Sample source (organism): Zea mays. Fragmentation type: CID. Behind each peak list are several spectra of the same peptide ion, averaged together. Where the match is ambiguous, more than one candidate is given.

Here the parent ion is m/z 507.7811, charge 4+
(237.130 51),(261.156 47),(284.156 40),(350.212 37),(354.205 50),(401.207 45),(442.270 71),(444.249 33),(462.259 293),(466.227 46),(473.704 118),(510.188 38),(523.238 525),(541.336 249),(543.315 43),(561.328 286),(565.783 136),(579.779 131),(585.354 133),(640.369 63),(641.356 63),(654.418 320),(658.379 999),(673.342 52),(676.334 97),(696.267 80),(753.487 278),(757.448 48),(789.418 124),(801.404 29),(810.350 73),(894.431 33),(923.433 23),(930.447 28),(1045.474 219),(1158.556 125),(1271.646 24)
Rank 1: VHLWHGAEDLIVPVSLSR
Est. probability: 0.99
Mods: none; Share of listed intensity explained: 62%; Stretches of unproven order: V1-H2, W4-H5, G6-A7, S15-R18
Assigned peaks:
* 462.259 = y4
* 561.328 = y5
* 658.379 = y6
* 757.448 = y7
* 237.130 = b2
* 350.212 = b3
* 673.342 = b5
* 801.404 = b7
* 401.207 = b7 2+
* 930.447 = b8
* 1045.474 = b9
* 523.238 = b9 2+
* 1158.556 = b10
* 579.779 = b10 2+
* 1271.646 = b11
* 444.249 = y4-H2O
* 543.315 = y5-H2O
* 640.369 = y6-H2O
* 641.356 = y6-NH3
* 284.156 = int. PVS